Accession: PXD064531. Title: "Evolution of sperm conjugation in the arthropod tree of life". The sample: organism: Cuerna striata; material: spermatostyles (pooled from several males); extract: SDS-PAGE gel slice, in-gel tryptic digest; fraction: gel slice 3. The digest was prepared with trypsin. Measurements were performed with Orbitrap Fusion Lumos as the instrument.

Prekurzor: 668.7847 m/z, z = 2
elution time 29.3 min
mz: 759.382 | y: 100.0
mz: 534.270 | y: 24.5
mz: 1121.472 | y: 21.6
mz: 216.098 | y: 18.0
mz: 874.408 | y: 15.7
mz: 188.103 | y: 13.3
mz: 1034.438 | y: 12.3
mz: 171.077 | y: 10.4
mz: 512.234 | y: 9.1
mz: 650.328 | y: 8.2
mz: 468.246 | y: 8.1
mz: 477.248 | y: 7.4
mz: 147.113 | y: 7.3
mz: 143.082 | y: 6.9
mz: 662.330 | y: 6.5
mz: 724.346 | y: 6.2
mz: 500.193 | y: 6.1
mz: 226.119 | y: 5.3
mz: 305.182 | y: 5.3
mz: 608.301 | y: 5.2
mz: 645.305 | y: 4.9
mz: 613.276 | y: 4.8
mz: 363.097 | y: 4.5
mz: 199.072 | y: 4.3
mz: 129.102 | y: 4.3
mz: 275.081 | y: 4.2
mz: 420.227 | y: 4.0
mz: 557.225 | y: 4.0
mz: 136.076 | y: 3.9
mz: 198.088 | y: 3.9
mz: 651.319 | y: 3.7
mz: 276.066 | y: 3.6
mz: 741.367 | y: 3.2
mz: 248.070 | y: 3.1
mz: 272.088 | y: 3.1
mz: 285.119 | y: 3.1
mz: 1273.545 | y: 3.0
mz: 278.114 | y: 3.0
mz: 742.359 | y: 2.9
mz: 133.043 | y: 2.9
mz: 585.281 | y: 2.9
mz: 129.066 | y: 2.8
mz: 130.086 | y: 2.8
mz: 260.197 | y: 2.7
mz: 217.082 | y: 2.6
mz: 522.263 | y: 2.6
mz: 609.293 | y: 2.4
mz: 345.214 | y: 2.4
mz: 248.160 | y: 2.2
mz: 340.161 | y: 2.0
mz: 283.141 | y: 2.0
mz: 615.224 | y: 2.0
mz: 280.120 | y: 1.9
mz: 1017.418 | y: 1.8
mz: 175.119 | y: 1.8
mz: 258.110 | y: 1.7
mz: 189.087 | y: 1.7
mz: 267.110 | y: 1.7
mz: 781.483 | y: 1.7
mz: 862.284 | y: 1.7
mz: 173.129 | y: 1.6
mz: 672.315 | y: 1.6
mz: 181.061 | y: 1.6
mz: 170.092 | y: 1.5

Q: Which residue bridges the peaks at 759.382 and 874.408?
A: Difference 115.026, in line with aspartate (D) (residue mass 115.027).

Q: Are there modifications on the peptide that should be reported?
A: Yes; carbamidomethylation on C4 and carbamidomethylation on C10.

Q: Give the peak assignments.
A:
- y1-H2O, 129.102
- y1-NH3, 130.086
- immonium C(cam), 133.043
- y1, 147.113
- TS-H2O internal, 171.077
- a2, 188.103
- TS internal, 189.087
- b2-H2O, 198.088
- b2-NH3, 199.072
- b2, 216.098
- PQ internal, 226.119
- SC(cam) internal, 248.070
- y2, 260.197
- GGC(cam) internal, 275.081
- C(cam)D internal, 276.066
- PQG internal, 283.141
- b3-H2O, 285.119
- PQGG internal, 340.161
- SC(cam)D internal, 363.097
- y3, 420.227
- y4, 477.248
- PQGGC(cam) internal, 500.193
- y5, 534.270
- PQGGC(cam)I internal, 613.276
- y6-NH3, 645.305
- y6, 662.330
- y7-NH3, 742.359
- y7, 759.382
- y8, 874.408
- y9-NH3, 1017.418
- y9, 1034.438
- y10, 1121.472

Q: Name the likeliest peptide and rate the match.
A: NTSC(cam)DPQGGC(cam)IK
Probability correct: 99%

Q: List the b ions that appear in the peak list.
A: b2.

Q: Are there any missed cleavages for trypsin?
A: Count: 0.